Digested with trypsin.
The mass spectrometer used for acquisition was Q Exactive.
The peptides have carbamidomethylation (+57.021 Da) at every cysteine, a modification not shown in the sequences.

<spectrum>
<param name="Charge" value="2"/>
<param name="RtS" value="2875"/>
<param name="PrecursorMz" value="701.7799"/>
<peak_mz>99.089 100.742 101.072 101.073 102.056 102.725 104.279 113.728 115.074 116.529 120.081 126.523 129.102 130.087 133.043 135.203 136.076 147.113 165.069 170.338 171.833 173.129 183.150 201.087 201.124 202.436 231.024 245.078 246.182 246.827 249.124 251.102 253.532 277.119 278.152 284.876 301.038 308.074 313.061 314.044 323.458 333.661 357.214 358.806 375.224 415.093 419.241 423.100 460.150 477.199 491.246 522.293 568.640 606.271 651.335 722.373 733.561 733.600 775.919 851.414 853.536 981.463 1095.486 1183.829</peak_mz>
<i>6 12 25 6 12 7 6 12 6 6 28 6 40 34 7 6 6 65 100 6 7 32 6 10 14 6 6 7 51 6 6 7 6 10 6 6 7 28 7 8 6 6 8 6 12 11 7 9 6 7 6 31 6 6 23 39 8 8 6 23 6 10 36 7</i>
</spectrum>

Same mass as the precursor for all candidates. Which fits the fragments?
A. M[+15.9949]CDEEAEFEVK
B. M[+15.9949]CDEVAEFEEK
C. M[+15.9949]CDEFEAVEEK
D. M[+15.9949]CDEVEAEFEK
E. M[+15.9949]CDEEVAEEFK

A, sequence M[+15.9949]CDEEAEFEVK. Count the b and y ions that match: 10 for A, 5 for B, 5 for C, 5 for D and 6 for E.

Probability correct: 99%
What each peak is: 102.056 [Imm-E]; 120.081 [Imm-F]; 129.102 [y1-H2O]; 130.087 [y1-NH3]; 133.043 [Imm-C(cam)]; 147.113 [y1]; 201.087 [int. EA]; 245.078 [int. DE]; 246.182 [y2]; 249.124 [int. EF-CO]; 277.119 [int. EF]; 308.074 [b2]; 357.214 [y3-H2O]; 375.224 [y3]; 423.100 [b3]; 477.199 [int. EAEF]; 522.293 [y4]; 651.335 [y5]; 722.373 [y6]; 851.414 [y7]; 1095.486 [y9]